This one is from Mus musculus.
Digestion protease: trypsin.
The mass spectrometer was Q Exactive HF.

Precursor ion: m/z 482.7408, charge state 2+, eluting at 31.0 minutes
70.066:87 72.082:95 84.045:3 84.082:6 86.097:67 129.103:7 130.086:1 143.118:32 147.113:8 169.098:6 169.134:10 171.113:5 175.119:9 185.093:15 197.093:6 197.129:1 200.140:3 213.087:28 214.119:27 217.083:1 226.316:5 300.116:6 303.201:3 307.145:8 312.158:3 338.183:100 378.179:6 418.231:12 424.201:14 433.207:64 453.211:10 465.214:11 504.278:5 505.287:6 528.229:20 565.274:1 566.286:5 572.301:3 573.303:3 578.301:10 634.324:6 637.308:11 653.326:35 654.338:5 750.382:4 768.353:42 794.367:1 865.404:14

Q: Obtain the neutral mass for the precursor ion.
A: With 1.00728 as the proton mass, (m/z − 1.00728) × 2 = 963.467 Da.

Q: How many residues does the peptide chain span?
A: It contains 8 residues.

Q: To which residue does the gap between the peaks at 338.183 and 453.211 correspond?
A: Difference 115.028, in line with aspartate (D) (residue mass 115.027).

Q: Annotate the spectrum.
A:
175.119: y1 +R
338.183: y2 +Y
453.211: y3 +D
653.326: y5 +SI
768.353: y6 +D
865.404: y7 +P
433.207: y7^2
197.129: b2 +VP
312.158: b3 +D
424.201: y7-H2O^2
169.134: a2
185.093: int PD-CO
213.087: int PD
528.229: int PDSID
70.066: imm P
72.082: imm V
86.097: imm L/I

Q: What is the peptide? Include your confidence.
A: VPDSIDYR (confidence 90%)